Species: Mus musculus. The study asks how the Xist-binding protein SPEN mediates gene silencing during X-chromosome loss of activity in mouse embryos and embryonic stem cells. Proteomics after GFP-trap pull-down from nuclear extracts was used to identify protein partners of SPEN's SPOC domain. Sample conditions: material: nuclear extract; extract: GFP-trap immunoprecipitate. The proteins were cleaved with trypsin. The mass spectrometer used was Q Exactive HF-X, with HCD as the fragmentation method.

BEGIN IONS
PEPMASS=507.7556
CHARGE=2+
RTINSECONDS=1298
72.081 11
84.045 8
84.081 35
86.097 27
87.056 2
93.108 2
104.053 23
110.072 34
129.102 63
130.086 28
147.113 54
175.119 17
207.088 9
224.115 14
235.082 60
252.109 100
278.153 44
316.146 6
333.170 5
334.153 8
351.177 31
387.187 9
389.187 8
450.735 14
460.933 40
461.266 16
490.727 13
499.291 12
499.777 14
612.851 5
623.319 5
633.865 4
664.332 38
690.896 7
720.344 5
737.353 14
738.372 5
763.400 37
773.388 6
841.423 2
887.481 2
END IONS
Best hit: NHVASVEMK (confident, 99%)
Molecular formula: C42H71N13O14S
Precursor error: +0.2 ppm
Share of listed intensity explained: 76%
Protein match: Targeting protein for Xklp2 (Tpx2, A2APB8)
Protein positions: 136-144
Observed mass: 1013.497 Da
Peak labels: 147.113 = y(1) | 278.153 = y(2) | 664.332 = y(6) | 763.400 = y(7) | 450.735 = y(8)²⁺ | 252.109 = b(2) | 351.177 = b(3) | 737.353 = b(7) | 129.102 = y(1)-H2O | 130.086 = y(1)-NH3 | 389.187 = y(3)-H2O | 235.082 = b(2)-NH3 | 333.170 = b(3)-H2O | 334.153 = b(3)-NH3 | 87.056 = a(1) | 224.115 = a(2) | 387.187 = int(ASVE) | 72.081 = immonium V | 84.045 = immonium E-H2O | 84.081 = immonium K-NH3 | 104.053 = immonium M | 110.072 = immonium H